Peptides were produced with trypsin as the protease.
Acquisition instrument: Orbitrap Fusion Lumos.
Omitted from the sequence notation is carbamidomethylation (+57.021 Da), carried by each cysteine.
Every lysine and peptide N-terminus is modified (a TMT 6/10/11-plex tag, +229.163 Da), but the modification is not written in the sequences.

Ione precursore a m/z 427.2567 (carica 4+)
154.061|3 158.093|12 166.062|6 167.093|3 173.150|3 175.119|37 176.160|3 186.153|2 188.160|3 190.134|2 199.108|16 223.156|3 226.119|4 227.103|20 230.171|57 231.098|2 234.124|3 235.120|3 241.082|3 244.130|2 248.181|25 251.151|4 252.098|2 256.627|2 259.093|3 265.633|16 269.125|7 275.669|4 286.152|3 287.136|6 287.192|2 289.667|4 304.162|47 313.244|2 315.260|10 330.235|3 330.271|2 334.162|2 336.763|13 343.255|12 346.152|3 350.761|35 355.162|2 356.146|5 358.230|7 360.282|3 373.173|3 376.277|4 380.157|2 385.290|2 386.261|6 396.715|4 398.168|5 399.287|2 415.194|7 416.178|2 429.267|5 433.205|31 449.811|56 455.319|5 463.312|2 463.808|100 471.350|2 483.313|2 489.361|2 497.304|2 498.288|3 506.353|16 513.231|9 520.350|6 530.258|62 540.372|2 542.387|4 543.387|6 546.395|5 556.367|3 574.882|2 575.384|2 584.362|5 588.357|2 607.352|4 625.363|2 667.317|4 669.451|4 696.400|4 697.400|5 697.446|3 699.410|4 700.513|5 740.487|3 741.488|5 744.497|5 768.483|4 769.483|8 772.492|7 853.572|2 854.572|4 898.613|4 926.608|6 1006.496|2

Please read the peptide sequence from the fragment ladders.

Given a precursor m/z of 427.2567 and a charge of 4+, the neutral mass equals 1704.998 Da.

y ions: C-terminus first, starting mass water plus a proton (19.018):
y1 175.119: +156.101 = R
y2 304.162: +129.043 = E
y3 433.205: +129.043 = E
y4 530.258: +97.053 = P
y5 667.317: +137.059 = H
y ion 1006.496: +339.179 = a stretch that the mass alone does not identify
The gap from the last y ion to the whole peptide (MH+) is 699.51, which corresponds to perhaps K(+229.16) + L/I, after taking off the terminal +229.16 (order unknown)

For the b series, read from the N-terminus and start from a proton (1.007):
b1 343.255: +342.248 = L/I with the terminal +229.16
b2 700.513: +357.258 = K(+229.16)
b4 926.608: +226.095 = perhaps E + P (order unknown)

Given the precursor mass, the b ion at 926.608 and the y ion at 667.317 break bonds that are 113.09 apart: L/I

Result: LK[226.095 Da]LHPEER, incomplete where a mass is shown. L is written for L/I.

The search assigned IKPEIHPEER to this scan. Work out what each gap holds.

Gap 226.095 -> PE (226.095)
Peptide mass: 1704.993 Da (calculated).

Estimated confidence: firm, 99%
Peaks accounted for: 158.093 -> y1-NH3; 175.119 -> y1; 199.108 -> internal-PE-CO; 223.156 -> internal-IH-CO; 227.103 -> internal-PE; 230.171 -> whole tag; 231.098 -> internal-EE-CO; 235.120 -> internal-HP; 241.082 -> internal-EE-H2O; 251.151 -> internal-IH; 256.627 -> y4-H2O++; 259.093 -> internal-EE; 265.633 -> y4++; 286.152 -> y2-H2O; 287.136 -> y2-NH3; 304.162 -> y2; 315.260 -> a1; 334.162 -> y5++; 343.255 -> b1; 350.761 -> b2++; 356.146 -> internal-PEE; 399.287 -> b3++; 415.194 -> y3-H2O; 416.178 -> y3-NH3; 433.205 -> y3; 455.319 -> internal-KP; 463.808 -> b4++; 513.231 -> y4-NH3; 520.350 -> b5++; 530.258 -> y4; 584.362 -> internal-KPE; 667.317 -> y5; 697.446 -> internal-KPEI; 700.513 -> b2; 898.613 -> a4; 926.608 -> b4; 1006.496 -> y8